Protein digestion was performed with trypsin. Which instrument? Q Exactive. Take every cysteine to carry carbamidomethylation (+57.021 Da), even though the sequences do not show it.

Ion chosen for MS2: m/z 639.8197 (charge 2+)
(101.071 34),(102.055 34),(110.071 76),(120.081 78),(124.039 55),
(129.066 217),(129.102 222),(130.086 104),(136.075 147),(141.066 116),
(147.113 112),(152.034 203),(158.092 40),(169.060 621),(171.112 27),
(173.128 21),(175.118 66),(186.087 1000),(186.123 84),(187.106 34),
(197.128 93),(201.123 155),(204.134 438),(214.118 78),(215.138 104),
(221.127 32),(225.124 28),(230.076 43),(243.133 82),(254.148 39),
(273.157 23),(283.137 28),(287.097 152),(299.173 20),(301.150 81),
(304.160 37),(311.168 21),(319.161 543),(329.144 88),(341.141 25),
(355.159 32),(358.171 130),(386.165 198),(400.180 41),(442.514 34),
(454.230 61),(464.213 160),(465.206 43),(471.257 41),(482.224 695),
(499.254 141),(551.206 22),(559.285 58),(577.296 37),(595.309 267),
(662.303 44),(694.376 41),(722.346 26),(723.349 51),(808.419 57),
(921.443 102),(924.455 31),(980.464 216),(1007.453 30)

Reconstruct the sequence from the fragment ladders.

A neutral mass of 1277.625 Da follows from the precursor at m/z 639.8197 with charge 2+.

The y series is read from the C-terminus and starts from water plus a proton (19.018):
y1 147.113: +128.095 = K
y2 204.134: +57.021 = G
y3 319.161: +115.027 = a gap consistent with D
y4 482.224: +163.063 = Y
y5 595.309: +113.085 = L/I
y6 694.376: +99.067 = V
y7 808.419: +114.043 = N
y9 980.464: +172.045 = a gap consistent with D + G
MH+ minus the last y ion: 298.17 = residues left unassigned

Reading the b ions from the N-terminus, with a proton (1.007) as the start:
b2 186.087: +185.080 = a gap consistent with A + N, or G + Q
b3 299.173: +113.086 = L/I

Partial sequence: [185.080 Da]L[172.045 Da]NVLY[115.027 Da]GK. Each L may be isoleucine.

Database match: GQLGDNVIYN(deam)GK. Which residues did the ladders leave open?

GQ accounts for the 185.080 gap (calc. 185.080).
GD accounts for the 172.045 gap (calc. 172.048).
N(deam) accounts for the 115.027 gap (calc. 115.027).
The peptide's calculated mass is 1277.625 Da.

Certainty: 99%
What each peak is: y1 (147.113), y2 (204.134), y3 (319.161), y4 (482.224), y5 (595.309), y6 (694.376), y7 (808.419), y9 (980.464), b2 (186.087), b3 (299.173), y1-H2O (129.102), y1-NH3 (130.086), y2-H2O (186.123), y2-NH3 (187.106), y3-H2O (301.150), y4-H2O (464.213), b2-NH3 (169.060), a2 (158.092), internal LG (171.112), internal NV (214.118), internal DN (230.076), internal GDN (287.097), internal DNV (329.144), internal GDNV (386.165), internal LGDN (400.180), immonium Q (101.071), immonium Y (136.075)